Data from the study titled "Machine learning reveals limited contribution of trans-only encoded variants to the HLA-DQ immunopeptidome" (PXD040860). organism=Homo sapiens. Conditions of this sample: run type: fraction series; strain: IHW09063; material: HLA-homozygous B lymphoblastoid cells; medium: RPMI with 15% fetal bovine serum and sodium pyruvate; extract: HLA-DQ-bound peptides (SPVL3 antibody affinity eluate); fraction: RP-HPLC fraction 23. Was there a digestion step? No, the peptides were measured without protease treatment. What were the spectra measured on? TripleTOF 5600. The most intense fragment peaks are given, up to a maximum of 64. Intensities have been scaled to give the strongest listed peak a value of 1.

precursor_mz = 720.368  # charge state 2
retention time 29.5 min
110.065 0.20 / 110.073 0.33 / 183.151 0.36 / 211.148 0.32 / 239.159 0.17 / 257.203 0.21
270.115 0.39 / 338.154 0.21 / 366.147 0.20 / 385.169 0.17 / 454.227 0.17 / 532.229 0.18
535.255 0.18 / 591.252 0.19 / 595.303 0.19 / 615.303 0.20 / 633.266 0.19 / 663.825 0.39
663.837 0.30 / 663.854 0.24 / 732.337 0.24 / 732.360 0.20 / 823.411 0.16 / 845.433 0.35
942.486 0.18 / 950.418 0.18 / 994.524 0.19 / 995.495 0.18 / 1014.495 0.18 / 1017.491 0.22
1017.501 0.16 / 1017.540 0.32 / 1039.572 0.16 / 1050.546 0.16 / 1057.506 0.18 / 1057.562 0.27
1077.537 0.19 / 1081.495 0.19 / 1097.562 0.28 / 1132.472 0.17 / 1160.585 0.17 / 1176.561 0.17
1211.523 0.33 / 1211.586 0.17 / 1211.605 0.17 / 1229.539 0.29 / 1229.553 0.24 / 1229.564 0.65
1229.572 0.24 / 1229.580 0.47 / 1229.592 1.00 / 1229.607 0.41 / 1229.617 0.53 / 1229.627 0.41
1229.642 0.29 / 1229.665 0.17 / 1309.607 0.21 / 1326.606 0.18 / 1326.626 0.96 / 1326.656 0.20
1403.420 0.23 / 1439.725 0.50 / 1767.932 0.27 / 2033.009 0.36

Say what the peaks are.
y12+ at 1326.626 | prec+ at 1439.725 | y11+ at 1229.580 | y2+ at 270.115 | y12++ at 663.825 | a2+ at 183.151 | y7+ at 845.433 | imm(H) at 110.073 | b2+ at 211.148 | y6+ at 732.337 | y12-NH3+ at 1309.607 | y11++ at 615.303 | b6+ at 595.303 | y11-H2O+ at 1211.586 | internal PDTA at 385.169 | y9+ at 1017.501

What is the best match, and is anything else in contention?
LPPDTAILDFSHN (99%)